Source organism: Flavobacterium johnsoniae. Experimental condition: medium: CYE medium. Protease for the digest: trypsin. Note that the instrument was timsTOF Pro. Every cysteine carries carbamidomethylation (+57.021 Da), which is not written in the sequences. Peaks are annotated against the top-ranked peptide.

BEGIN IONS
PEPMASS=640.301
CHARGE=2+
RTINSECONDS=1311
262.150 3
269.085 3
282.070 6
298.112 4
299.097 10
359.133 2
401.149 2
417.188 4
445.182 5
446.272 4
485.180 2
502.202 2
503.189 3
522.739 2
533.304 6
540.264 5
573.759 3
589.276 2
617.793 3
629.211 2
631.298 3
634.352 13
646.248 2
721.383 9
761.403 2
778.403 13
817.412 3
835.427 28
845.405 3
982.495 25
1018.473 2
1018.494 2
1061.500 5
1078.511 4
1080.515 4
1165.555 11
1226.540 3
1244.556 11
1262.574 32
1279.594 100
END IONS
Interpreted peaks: 262.150 = y2+ +SR, 446.272 = y4+ +AI, 533.304 = y5+ +S, 634.352 = y6+ +T, 721.383 = y7+ +S, 778.403 = y8+ +G, 835.427 = y9+ +G, 982.495 = y10+ +F, 1165.555 = y12+ +S(-h2o)N, 298.112 = b3+ +NS(-h2o)N, 445.182 = b4+ +F, 502.202 = b5+ +G, 817.412 = y9-H2O+, 540.264 = y11-NH3++, 485.180 = b5-NH3+, 417.188 = a4+, 631.298 = p-H2O++, 1279.594 = p+
Peptide candidates: {"NS(-h2o)NFGGSTSAISR": 0.75, "none of these": 0.25}
Measured neutral mass: 1278.587 Da